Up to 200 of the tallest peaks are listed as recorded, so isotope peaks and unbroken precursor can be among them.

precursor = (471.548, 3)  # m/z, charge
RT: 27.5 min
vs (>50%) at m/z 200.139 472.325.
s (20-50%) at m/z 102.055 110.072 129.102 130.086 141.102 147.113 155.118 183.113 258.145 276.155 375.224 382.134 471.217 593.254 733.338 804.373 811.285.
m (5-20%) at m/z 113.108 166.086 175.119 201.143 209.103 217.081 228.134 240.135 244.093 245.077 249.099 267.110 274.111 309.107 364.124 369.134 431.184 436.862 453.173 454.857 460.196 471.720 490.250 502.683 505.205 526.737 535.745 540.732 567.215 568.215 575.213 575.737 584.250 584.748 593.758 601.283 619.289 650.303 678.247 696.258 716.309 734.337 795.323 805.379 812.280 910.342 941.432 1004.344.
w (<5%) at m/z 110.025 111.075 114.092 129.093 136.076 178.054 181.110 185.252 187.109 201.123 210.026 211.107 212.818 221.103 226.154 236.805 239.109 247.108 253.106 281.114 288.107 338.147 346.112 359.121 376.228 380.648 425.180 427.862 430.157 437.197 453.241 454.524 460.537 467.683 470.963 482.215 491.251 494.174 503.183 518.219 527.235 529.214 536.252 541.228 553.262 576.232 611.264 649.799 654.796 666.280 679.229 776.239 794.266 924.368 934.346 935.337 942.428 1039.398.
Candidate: NIDEHANEDVEK
Conf.: 0.99
PTMs: none | Monoisotopic mass: 1411.6216 Da | Matched intensity: 55% | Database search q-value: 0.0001
Peak annotations: [(147.113, "y1"), (276.155, "y2"), (375.224, "y3"), (490.250, "y4"), (619.289, "y5"), (733.338, "y6"), (804.373, "y7"), (941.432, "y8"), (535.745, "y9^2"), (593.254, "y10^2"), (649.799, "y11^2"), (228.134, "b2"), (129.102, "y1-H2O"), (130.086, "y1-NH3"), (258.145, "y2-H2O"), (601.283, "y5-H2O"), (716.309, "y6-NH3"), (526.737, "y9-H2O^2"), (584.250, "y10-H2O^2"), (211.107, "b2-NH3"), (200.139, "a2"), (181.110, "internal HA-CO"), (209.103, "internal HA"), (217.081, "internal DE-CO"), (244.093, "internal NE"), (245.077, "internal DE"), (249.099, "internal EH-H2O"), (267.110, "internal EH"), (338.147, "internal EHA"), (359.121, "internal NED"), (364.124, "internal DEH-H2O"), (382.134, "internal DEH"), (430.157, "internal ANED"), (453.173, "internal DEHA"), (102.055, "immonium E"), (110.072, "immonium H"), (111.075, "immonium H 13C"), (201.143, "a2 13C"), (376.228, "y3 13C"), (491.251, "y4 13C"), (527.235, "y9-H2O^2 13C"), (584.748, "y10-H2O^2 13C"), (593.758, "y10^2 13C"), (650.303, "y11^2 13C"), (734.337, "y6 13C"), (805.379, "y7 13C"), (942.428, "y8 13C")]

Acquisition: The protein sample was treated with trypsin for digestion. Instrument: Q Exactive; fragmentation: HCD.